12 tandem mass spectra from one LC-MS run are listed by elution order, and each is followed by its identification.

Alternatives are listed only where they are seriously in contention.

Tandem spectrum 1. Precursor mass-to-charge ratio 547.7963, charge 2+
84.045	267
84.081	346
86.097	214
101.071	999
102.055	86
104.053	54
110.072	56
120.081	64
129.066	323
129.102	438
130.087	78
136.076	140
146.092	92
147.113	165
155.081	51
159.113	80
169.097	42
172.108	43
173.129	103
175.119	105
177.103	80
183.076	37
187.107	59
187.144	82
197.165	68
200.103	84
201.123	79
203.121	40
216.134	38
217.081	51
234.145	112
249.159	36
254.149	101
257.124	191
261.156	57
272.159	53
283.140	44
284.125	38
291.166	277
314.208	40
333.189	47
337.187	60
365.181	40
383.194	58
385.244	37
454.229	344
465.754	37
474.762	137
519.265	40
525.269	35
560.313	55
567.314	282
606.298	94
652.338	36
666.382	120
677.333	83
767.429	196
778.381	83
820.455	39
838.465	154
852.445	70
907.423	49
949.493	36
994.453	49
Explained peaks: 84.05: imm(Q-NH3), 84.08: imm(K-NH3), 86.10: imm(L/I), 101.07: a2, 129.07: b2, 129.10: y1-H2O, 130.09: y1-NH3, 136.08: imm(Y), 147.11: y1, 172.11: internal AQ-CO, 173.13: internal TV-CO, 200.10: internal AQ, 201.12: internal TV, 216.13: y2-H2O, 234.15: y2, 254.15: internal ATV-H2O, 257.12: b3, 272.16: internal ATV, 291.17: y3, 314.21: internal TVL, 385.24: internal ATVL, 454.23: y4, 474.76: y9-H2O(2+), 567.31: y5, 666.38: y6, 767.43: y7, 820.46: y8-H2O, 838.47: y8, 949.49: y9-NH3
Ranked matches:
- GAQATVLYGSK (near certain, 99%)
Explained intensity: 73%; Measured neutral mass: 1093.578 Da

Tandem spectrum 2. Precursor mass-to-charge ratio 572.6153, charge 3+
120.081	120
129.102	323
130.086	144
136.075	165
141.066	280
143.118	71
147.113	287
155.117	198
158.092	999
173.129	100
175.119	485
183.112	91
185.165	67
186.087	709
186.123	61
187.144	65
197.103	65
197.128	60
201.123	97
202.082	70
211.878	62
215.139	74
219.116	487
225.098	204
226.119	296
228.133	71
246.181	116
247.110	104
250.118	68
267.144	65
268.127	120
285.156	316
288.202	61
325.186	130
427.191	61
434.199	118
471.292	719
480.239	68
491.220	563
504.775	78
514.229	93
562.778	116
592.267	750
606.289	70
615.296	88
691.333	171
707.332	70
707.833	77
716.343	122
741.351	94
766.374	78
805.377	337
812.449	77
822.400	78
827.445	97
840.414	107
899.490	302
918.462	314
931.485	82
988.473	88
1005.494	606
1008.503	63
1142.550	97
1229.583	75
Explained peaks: 158.09: a2, 173.13: internal VT-CO, 175.12: y1, 183.11: internal VT-H2O, 186.09: b2, 197.10: internal SH-CO, 201.12: internal VT, 202.08: internal GGS, 225.10: internal SH, 228.13: internal LN, 267.14: b3-H2O, 268.13: b3-NH3, 285.16: b3, 427.19: internal TTSH, 434.20: y4, 491.22: y5, 592.27: y6, 606.29: y12-H2O(2+), 615.30: y12(2+), 691.33: y7, 707.33: y14-H2O(2+), 707.83: y14-NH3(2+), 716.34: y14(2+), 805.38: y8, 918.46: y9, 988.47: y10-NH3, 1005.49: y10, 1142.55: y11, 1229.58: y12
Ranked matches:
- NAVTTSHSLNVTGGSDR (near certain, 99%)
Explained intensity: 57%; Measured neutral mass: 1714.824 Da

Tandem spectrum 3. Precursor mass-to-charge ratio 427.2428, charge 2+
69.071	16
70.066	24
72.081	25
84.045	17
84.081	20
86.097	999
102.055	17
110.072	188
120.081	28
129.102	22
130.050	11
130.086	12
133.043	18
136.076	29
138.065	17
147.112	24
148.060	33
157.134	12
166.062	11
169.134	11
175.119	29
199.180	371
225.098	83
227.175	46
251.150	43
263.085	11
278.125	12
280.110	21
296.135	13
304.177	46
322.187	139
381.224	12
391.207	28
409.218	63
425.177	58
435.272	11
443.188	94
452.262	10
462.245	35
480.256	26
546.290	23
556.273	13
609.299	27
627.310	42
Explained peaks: 84.05: imm(E-H2O), 86.10: imm(L/I), 102.06: imm(E), 110.07: imm(H), 130.05: y1-H2O, 148.06: y1, 199.18: a2, 225.10: internal HS, 227.18: b2, 251.15: internal LH, 278.13: internal HSA-H2O, 296.14: internal HSA, 322.19: internal ALH, 409.22: internal ALHS, 425.18: y4-H2O, 435.27: internal IALH, 443.19: y4, 556.27: y5, 609.30: y6-H2O, 627.31: y6
Ranked matches:
- LIALHSAE (very likely, 95%)
Explained intensity: 82%; Measured neutral mass: 852.471 Da

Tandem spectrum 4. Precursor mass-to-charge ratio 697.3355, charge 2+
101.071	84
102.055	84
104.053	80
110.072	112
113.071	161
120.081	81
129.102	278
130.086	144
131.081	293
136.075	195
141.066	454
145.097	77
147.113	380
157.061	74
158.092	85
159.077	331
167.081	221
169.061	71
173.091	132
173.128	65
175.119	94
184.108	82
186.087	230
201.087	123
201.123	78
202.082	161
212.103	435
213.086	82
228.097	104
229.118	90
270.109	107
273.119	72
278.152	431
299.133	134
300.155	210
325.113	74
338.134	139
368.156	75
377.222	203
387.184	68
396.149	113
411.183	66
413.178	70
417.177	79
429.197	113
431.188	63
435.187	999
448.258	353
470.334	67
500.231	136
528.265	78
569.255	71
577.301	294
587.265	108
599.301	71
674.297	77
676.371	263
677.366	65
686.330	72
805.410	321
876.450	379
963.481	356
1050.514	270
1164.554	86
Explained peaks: 102.06: imm(E), 104.05: imm(M), 129.10: y1-H2O, 130.09: y1-NH3, 131.08: a2, 141.07: b2-H2O, 145.10: internal TA-CO, 147.11: y1, 158.09: internal AN-CO, 159.08: b2, 173.09: internal TA, 186.09: internal AN, 201.09: internal AE, 201.12: internal EV-CO, 202.08: internal NS, 212.10: b3-H2O, 229.12: internal EV, 273.12: internal ANS, 278.15: y2, 300.16: internal AEV, 377.22: y3, 413.18: b5-H2O, 429.20: internal AEVE, 431.19: b5, 448.26: y4, 577.30: y5, 676.37: y6, 805.41: y7, 876.45: y8, 963.48: y9, 1050.51: y10, 1164.55: y11
Ranked matches:
- GTANSSAEVEAVMK (near certain, 99%)
Explained intensity: 63%; Measured neutral mass: 1392.656 Da

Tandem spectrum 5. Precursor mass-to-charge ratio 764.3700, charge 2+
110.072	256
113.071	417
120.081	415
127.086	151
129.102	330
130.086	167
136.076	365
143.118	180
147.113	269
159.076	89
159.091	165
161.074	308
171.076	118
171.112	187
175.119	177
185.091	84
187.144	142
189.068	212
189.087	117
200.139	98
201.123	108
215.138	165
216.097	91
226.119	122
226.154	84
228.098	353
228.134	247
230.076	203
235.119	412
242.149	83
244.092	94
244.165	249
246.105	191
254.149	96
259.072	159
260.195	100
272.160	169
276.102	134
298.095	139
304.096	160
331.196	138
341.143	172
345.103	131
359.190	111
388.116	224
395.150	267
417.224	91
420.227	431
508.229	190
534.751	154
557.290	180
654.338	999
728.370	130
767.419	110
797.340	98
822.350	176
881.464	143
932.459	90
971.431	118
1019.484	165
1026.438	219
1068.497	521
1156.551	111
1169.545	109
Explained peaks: 120.08: imm(F), 129.10: y1-H2O, 130.09: y1-NH3, 136.08: imm(Y), 147.11: y1, 171.08: b2-H2O, 189.09: b2, 226.12: internal PGA, 226.15: y2-H2O, 228.10: b3-H2O, 244.09: internal GAD, 244.17: y2, 246.11: b3, 254.15: internal GLT-H2O, 272.16: internal GLT, 331.20: a4, 341.14: internal PGAD, 359.19: b4, 534.75: y10(2+), 557.29: b6, 1068.50: y10, 1169.55: y11
Ranked matches:
- TSGLTPGADFSSYPK (near certain, 98%)
Explained intensity: 36%; Measured neutral mass: 1526.725 Da

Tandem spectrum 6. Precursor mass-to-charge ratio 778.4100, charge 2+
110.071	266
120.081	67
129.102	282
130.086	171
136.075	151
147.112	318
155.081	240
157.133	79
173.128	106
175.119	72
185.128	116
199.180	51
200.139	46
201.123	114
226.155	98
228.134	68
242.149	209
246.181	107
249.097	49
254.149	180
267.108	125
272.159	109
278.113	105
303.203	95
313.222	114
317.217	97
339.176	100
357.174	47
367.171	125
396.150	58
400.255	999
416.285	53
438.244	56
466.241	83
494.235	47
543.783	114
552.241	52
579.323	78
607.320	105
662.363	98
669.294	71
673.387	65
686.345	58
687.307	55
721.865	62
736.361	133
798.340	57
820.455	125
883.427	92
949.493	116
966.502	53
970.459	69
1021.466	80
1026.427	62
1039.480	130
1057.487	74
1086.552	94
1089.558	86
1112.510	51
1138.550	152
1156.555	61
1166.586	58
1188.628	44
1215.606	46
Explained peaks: 110.07: imm(H), 120.08: imm(F), 129.10: y1-H2O, 130.09: y1-NH3, 147.11: y1, 155.08: internal PG, 157.13: a2, 185.13: b2, 228.13: internal AGV, 242.15: b3, 246.18: y2, 249.10: internal EH-H2O, 254.15: internal VPG, 267.11: internal EH, 303.20: y3, 357.17: internal AGVE, 396.15: internal EHE, 400.26: y4, 466.24: y9-H2O(2+), 543.78: y10(2+), 579.32: a6, 607.32: b6, 673.39: y7, 686.35: y13(2+), 721.87: y14(2+), 736.36: b7, 820.46: y8, 883.43: b8, 949.49: y9, 970.46: b9, 1039.48: b10-H2O, 1057.49: b10, 1086.55: y10, 1138.55: b11-H2O, 1156.56: b11, 1215.61: y11
Ranked matches:
- IAGVEHEFSSVPGVK (near certain, 99%)
Explained intensity: 70%; Measured neutral mass: 1554.805 Da

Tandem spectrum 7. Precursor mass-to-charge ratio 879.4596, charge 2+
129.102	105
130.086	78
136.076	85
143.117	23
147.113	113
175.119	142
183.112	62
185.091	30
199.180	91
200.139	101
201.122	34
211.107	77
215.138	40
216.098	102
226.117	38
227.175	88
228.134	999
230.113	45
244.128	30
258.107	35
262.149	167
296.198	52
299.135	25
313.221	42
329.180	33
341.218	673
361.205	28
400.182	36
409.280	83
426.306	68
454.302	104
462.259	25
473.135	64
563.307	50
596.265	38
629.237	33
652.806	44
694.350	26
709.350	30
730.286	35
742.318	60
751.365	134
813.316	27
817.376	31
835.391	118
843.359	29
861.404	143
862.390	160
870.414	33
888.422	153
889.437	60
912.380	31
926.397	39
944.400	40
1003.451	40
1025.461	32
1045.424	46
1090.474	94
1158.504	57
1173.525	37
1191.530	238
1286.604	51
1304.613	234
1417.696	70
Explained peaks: 129.10: y1-H2O, 130.09: y1-NH3, 147.11: y1, 183.11: internal TV-H2O, 199.18: internal LI-CO, 200.14: a2, 201.12: internal TV, 211.11: b2-NH3, 215.14: internal IT, 227.18: internal LI, 228.13: b2, 244.13: y2-H2O, 313.22: a3, 341.22: b3, 361.21: y3, 426.31: a4, 454.30: b4, 462.26: y4, 563.31: y5, 596.27: y11(2+), 652.81: y12(2+), 694.35: y6, 709.35: y13(2+), 751.37: y7, 870.41: y8-H2O, 888.42: y8, 1003.45: y9, 1090.47: y10, 1173.53: y11-H2O, 1191.53: y11, 1286.60: y12-H2O, 1304.61: y12, 1417.70: y13
Ranked matches:
- LNLIITSDHGMTTVDK (near certain, 99%)
Explained intensity: 68%; Measured neutral mass: 1756.905 Da

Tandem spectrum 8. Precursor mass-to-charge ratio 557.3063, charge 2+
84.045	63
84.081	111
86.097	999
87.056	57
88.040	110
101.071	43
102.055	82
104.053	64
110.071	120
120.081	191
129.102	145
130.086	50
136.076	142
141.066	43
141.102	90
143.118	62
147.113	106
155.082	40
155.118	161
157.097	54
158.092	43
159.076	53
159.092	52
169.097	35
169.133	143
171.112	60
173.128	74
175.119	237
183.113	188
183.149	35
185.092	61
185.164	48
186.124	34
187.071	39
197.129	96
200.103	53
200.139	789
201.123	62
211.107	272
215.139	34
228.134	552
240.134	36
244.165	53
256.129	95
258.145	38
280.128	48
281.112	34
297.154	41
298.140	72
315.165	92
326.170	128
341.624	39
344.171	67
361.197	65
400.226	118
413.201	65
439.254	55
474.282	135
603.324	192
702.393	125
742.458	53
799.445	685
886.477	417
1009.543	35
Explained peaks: 84.05: imm(E-H2O), 86.10: imm(L/I), 87.06: a1, 102.06: imm(E), 157.10: internal SP-CO, 158.09: y1-NH3, 159.09: imm(W), 169.13: internal PV-CO, 173.13: internal LS-CO, 175.12: y1, 183.11: internal LS-H2O, 185.09: internal SP, 197.13: internal PV, 200.14: a2, 201.12: internal LS, 211.11: b2-NH3, 228.13: b2, 297.15: b3-H2O, 298.14: b3-NH3, 315.17: b3, 326.17: internal PVE, 344.17: y2-NH3, 361.20: y2, 400.23: y6(2+), 413.20: internal SPVE, 439.25: internal PVEI, 474.28: y3, 603.32: y4, 702.39: y5, 799.45: y6, 886.48: y7
Ranked matches:
- NLSPVEIWR (near certain, 99%)
Explained intensity: 73%; Measured neutral mass: 1112.598 Da

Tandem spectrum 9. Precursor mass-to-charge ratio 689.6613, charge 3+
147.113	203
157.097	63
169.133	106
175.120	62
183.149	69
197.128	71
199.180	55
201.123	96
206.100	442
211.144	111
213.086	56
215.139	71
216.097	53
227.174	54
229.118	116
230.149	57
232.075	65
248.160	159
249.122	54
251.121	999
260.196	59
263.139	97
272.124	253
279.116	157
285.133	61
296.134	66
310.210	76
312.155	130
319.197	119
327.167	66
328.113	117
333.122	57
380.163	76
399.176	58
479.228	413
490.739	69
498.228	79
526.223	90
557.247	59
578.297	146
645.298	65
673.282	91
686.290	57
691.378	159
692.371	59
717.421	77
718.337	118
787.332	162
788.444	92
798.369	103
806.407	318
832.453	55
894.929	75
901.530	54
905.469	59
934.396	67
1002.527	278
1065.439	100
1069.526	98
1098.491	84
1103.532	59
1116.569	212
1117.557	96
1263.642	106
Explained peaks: 147.11: y1, 169.13: internal PV-CO, 197.13: internal PV, 201.12: internal DL-CO, 229.12: internal DL, 230.15: y2-H2O, 232.08: internal C(cam)A, 248.16: y2, 249.12: internal FT, 251.12: a2, 279.12: b2, 285.13: internal HF, 296.13: internal GTH, 312.16: internal PVD, 319.20: y3, 333.12: internal C(cam)AT, 380.16: b3, 399.18: internal HFN, 479.23: y4, 578.30: y5, 691.38: y6, 806.41: y7, 894.93: y16(2+), 905.47: y8, 1002.53: y9, 1065.44: b9, 1116.57: y10, 1263.64: y11
Ranked matches:
- MFTEGTHFNPVDLVC(cam)ATK (near certain, 99%)
Explained intensity: 58%; Measured neutral mass: 2065.962 Da

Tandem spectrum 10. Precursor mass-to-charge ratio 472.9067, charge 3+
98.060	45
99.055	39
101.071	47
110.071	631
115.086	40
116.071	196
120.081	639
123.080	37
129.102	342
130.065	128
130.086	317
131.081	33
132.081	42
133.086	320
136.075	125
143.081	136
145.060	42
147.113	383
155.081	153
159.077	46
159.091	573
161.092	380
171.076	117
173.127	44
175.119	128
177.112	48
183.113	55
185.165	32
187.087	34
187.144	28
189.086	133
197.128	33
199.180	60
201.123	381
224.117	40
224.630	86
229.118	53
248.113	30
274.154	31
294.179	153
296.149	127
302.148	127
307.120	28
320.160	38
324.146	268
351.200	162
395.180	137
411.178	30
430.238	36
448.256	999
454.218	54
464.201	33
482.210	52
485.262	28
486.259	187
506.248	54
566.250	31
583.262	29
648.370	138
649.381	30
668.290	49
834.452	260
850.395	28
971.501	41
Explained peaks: 110.07: imm(H), 120.08: imm(F), 129.10: y1-H2O, 130.09: y1-NH3, 131.08: internal SA-CO, 147.11: y1, 155.08: internal PG, 159.08: internal SA, 159.09: imm(W), 161.09: a2, 171.08: b2-H2O, 173.13: internal SI-CO, 183.11: internal SI-H2O, 189.09: b2, 201.12: internal SI, 224.63: y4(2+), 294.18: y2, 296.15: internal WH-CO, 302.15: internal PGF, 324.15: internal WH, 351.20: y3, 395.18: internal AWH, 411.18: internal HWS, 448.26: y4, 482.21: internal SAWH, 486.26: y8(2+), 583.26: b5, 648.37: y6, 834.45: y7, 971.50: y8
Ranked matches:
- TSAWHWSIPGFK (near certain, 99%)
Explained intensity: 77%; Measured neutral mass: 1415.698 Da

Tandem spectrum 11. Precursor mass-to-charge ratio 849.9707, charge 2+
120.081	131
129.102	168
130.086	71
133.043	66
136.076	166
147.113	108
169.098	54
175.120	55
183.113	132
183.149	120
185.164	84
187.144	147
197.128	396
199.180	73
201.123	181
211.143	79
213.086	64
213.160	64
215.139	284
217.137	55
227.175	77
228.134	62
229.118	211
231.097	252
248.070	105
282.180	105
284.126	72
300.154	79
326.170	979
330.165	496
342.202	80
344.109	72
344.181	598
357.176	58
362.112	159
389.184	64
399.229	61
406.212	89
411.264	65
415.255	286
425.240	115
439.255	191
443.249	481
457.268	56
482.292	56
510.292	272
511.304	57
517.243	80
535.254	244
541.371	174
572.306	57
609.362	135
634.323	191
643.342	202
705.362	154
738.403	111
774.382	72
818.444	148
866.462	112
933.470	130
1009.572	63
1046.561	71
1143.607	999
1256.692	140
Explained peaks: 129.10: y1-H2O, 130.09: y1-NH3, 147.11: y1, 183.15: internal IP-CO, 185.16: internal VI-CO, 187.14: a2, 197.13: b2-H2O, 201.12: internal EV-CO, 211.14: internal IP, 213.09: internal TE-H2O, 213.16: internal VI, 215.14: b2, 229.12: internal EV, 231.10: internal TE, 300.15: internal DLA, 326.17: b3-H2O, 330.17: internal TEV, 342.20: internal EVI, 344.18: b3, 357.18: internal VEQ, 389.18: y3-NH3, 406.21: y3, 415.26: a4, 425.24: b4-H2O, 439.26: internal EVIP, 443.25: b4, 510.29: internal PLDLA, 517.24: y4-H2O, 535.25: y4, 572.31: y10(2+), 609.36: internal PLDLAV, 634.32: y5, 705.36: y6, 818.44: y7, 933.47: y8, 1046.56: y9, 1143.61: y10, 1256.69: y11
Ranked matches:
- ITEVIPLDLAVEQMK (near certain, 99%)
Explained intensity: 78%; Measured neutral mass: 1697.927 Da

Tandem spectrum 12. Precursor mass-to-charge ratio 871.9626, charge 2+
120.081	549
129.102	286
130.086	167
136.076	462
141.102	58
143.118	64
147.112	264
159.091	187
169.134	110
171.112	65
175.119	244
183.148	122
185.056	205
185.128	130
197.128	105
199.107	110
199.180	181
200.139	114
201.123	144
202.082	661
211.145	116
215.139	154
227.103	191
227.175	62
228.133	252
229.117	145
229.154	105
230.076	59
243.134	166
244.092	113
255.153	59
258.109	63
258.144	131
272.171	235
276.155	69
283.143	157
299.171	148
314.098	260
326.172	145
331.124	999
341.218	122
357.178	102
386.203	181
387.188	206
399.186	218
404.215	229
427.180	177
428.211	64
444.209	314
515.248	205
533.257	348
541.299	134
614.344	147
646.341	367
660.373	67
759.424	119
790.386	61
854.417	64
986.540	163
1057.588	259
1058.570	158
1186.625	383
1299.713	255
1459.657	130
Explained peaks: 129.10: y1-H2O, 130.09: y1-NH3, 147.11: y1, 185.06: b2-NH3, 185.13: internal AL, 199.18: internal LL-CO, 200.14: internal LN-CO, 202.08: b2, 215.14: internal EL-CO, 227.18: internal LL, 228.13: internal LN, 243.13: internal EL, 244.09: internal NE, 258.11: internal EQ, 258.14: y2-H2O, 276.16: y2, 299.17: internal ALN, 314.10: b3-NH3, 331.12: b3, 341.22: internal LNI, 357.18: internal NEL, 386.20: y3-H2O, 387.19: y3-NH3, 404.22: y3, 427.18: b4-NH3, 428.21: internal EALN, 444.21: b4, 515.25: y4-H2O, 533.26: y4, 646.34: y5, 759.42: y6, 1057.59: y9, 1186.63: y10, 1299.71: y11
Ranked matches:
- SNELLEALNILEQEK (near certain, 99%)
Explained intensity: 63%; Measured neutral mass: 1741.911 Da

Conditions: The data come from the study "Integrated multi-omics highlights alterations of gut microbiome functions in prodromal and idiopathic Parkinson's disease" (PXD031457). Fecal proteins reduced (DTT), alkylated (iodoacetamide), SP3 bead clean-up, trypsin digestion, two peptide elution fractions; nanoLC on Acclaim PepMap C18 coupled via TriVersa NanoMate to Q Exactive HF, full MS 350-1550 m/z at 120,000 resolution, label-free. The proteins were cleaved with trypsin. The spectra were recorded on Q Exactive HF.